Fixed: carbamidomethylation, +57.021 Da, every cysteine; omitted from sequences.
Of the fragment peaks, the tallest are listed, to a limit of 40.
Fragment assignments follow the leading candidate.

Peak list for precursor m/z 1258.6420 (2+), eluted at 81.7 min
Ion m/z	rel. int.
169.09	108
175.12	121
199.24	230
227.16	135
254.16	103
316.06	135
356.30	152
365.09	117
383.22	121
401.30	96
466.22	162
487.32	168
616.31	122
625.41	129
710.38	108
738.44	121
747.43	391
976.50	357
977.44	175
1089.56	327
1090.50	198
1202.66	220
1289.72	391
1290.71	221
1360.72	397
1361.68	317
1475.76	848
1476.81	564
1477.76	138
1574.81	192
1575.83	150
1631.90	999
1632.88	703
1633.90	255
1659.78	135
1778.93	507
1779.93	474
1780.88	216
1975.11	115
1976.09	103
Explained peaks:
175.12,y1
199.24,a2
227.16,b2
356.30,b3
487.32,y5
616.31,y6
710.38,a7
738.44,b7
747.43,y7
976.50,y9
977.44,y9 isotope
1089.56,y10
1090.50,y10 isotope
1202.66,y11
1289.72,y12
1290.71,y12 isotope
1360.72,y13
1361.68,y13 isotope
1475.76,y14
1476.81,y14 isotope
1574.81,y15
1575.83,y15 isotope
1631.90,y16
1632.88,y16 isotope
1778.93,y17
1779.93,y17 isotope
1975.11,y19
1976.09,y19 isotope
Candidate: IIEEGPVFGVDASIINDMEAAAVR (very high, 99%)
Mods: none
Elemental formula: C110H178N28O37S
Calculated monoisotopic mass: 2515.2628 Da
Precursor error: +2.6 ppm
Bonds covered: 16 of 23

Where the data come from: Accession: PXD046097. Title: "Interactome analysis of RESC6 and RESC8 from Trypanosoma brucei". Biological source: Trypanosoma brucei. Biotin labelling (100 µM, 20 min), mitochondrial isolation, streptavidin bead pulldown, SDS-aided on-bead precipitation and trypsin digestion; nano-LC on a 65 cm CSH C18 column, Orbitrap Fusion Lumos, DDA with HCD and ion trap MS2. Sample conditions: strain: procyclic form 29-13; material: mitochondrial extract; extract: streptavidin pulldown of biotinylated proteins; genotype: RESC8-TurboID, RESC14 RNAi. Digested with trypsin. Fragmentation: HCD; instrument: Orbitrap Fusion Lumos. MS2 resolution: low (0.5 m/z tolerance).